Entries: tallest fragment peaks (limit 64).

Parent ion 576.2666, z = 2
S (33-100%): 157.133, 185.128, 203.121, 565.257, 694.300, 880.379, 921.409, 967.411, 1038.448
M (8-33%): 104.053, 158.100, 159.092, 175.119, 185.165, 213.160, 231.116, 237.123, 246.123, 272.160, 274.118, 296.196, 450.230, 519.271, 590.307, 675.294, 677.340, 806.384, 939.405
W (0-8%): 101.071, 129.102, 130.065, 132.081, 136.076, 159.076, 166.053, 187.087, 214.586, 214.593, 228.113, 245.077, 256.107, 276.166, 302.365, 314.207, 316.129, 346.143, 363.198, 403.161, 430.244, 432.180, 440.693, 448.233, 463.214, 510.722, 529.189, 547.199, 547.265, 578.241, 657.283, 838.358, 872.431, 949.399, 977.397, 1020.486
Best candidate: MVN(+0.98)ESAAC(+57.02)IR - good
Molecular formula: C45H78N14O17S2
Calculated monoisotopic mass: 1150.5111 Da
Error: +6.6 ppm
Explained intensity: 19%
Order not shown by the fragments: C8-I9
Annotated peaks:
104.053 → Imm-M
175.119 → y1
203.121 → a2
231.116 → b2
346.143 → b3
448.233 → y3
519.271 → y4
590.307 → y5
677.340 → y6
806.384 → y7
921.409 → y8
977.397 → b9
1020.486 → y9

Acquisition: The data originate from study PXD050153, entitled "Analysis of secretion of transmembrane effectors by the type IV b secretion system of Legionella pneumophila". The sample material stems from Legionella pneumophila. Enzyme: trypsin. Instrument: Q Exactive (fragmentation by HCD).